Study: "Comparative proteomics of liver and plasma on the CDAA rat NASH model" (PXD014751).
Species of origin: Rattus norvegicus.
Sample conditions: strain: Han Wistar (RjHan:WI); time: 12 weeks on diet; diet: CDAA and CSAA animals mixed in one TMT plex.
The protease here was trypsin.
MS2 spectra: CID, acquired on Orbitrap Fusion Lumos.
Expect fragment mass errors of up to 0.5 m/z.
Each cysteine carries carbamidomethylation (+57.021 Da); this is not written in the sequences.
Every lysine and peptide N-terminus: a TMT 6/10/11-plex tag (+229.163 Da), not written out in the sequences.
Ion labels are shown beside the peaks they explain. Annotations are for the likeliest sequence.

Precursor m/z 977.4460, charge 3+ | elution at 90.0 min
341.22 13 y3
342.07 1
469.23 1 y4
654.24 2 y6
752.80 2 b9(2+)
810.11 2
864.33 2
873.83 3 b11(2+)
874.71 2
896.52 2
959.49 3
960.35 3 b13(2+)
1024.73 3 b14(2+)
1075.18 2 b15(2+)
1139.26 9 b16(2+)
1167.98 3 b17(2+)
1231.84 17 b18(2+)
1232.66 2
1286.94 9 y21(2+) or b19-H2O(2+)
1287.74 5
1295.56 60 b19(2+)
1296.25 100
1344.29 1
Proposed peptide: EDGNEEDKENQGDETQGQQPPQ
Probability correct: 0.99
Competing matches: n/a
Modified residues: only the fixed ones | Formula: C112[13C]8H186N32[15N]2O51 | Monoisotopic mass: 2929.3215 Da | Precursor mass error: -1.8 ppm | Intensity explained: 52% | Backbone bonds with an ion: 9 of 21 | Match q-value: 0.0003 | Termini: one end was not made by the enzyme